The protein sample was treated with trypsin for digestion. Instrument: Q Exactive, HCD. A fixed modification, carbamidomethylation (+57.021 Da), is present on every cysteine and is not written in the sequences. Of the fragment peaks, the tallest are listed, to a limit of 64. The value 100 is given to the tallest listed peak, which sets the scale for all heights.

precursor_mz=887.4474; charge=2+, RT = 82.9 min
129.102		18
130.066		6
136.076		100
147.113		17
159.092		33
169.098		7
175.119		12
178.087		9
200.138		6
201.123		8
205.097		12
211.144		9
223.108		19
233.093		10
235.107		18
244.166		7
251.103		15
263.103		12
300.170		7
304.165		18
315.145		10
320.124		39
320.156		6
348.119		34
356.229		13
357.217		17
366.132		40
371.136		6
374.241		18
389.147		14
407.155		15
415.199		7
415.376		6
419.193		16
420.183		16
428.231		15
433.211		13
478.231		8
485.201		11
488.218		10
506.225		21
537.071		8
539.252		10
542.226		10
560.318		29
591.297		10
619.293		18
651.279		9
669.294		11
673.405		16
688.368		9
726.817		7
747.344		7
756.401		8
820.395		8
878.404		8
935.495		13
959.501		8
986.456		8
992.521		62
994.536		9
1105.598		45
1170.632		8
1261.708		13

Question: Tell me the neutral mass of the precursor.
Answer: Neutral mass: 1772.880 Da; formula: (m/z − 1.00728) × 2.

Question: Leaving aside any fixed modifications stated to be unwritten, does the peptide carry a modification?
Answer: No.

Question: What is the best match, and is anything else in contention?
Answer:
1. YSDFGVIGFDLWQVK [0.99]

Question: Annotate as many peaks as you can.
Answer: 129.102 [y1-H2O], 136.076 [Y immonium], 147.113 [y1], 159.092 [W immonium], 205.097 [int FG], 223.108 [a2], 233.093 [b2-H2O], 235.107 [int DF-CO], 251.103 [b2], 263.103 [int DF], 300.170 [int LW], 304.165 [int FGV], 315.145 [int WQ], 320.124 [int DFG], 348.119 [b3-H2O], 356.229 [y3-H2O], 357.217 [y3-NH3], 366.132 [b3], 374.241 [y3], 407.155 [int SDFG], 415.199 [int DLW], 419.193 [int DFGV], 428.231 [int LWQ], 433.211 [int IGFD], 560.318 [y4], 651.279 [b6-H2O], 669.294 [b6], 673.405 [y5], 935.495 [y7], 986.456 [b9], 992.521 [y8], 1105.598 [y9], 1261.708 [y11]